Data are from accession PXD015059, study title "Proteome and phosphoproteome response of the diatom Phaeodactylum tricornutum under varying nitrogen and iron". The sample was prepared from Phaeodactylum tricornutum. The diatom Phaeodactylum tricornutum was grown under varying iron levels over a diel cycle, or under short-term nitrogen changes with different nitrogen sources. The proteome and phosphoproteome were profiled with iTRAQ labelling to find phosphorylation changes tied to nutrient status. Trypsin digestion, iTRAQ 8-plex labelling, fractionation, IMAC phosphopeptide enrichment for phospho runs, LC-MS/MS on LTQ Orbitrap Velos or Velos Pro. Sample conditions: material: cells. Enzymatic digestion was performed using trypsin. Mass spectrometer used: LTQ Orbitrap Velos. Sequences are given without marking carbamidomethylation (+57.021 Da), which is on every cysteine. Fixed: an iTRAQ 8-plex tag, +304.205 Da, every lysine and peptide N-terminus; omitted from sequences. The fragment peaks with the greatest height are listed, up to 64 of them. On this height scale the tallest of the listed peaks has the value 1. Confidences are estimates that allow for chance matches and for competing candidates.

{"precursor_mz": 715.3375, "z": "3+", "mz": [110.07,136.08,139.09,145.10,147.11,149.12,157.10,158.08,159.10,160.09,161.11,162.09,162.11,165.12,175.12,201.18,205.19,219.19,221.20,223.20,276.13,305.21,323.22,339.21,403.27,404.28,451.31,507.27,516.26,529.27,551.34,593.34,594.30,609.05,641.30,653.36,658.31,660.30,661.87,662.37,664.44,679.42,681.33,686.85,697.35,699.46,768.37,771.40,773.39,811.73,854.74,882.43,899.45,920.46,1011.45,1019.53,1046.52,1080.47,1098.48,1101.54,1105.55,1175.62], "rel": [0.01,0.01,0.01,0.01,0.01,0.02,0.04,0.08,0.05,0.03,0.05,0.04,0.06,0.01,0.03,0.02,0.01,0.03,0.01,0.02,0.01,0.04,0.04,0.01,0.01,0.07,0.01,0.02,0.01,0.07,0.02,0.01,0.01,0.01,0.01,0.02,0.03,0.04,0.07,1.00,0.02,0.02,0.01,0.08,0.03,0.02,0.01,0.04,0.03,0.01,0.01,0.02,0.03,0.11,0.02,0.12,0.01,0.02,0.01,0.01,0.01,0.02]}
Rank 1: SDSSSQDSFQLEPQER
P(correct): 90%
Precursor error: -3.1 ppm | Explained intensity: 14% | Cleavages seen: 11 of 15 | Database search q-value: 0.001 | Protein match: Uncharacterized protein (PHATRDRAFT_47546, B7G419) | Location: 34-49 | Organism: Phaeodactylum tricornutum | Measured neutral mass: 2142.991 Da
Peak labels: y1 = 175.12 | y4 = 529.27 | y5 = 658.31 | y6 = 771.40 | y7 = 899.45 | y8 = 1046.52 | b2 = 507.27 | b3 = 594.30 | b4 = 681.33 | b5 = 768.37 | b7 = 1011.45 | b8 = 1098.48 | y7-NH3 = 882.43 | b8-H2O = 1080.47 | tag ion = 305.21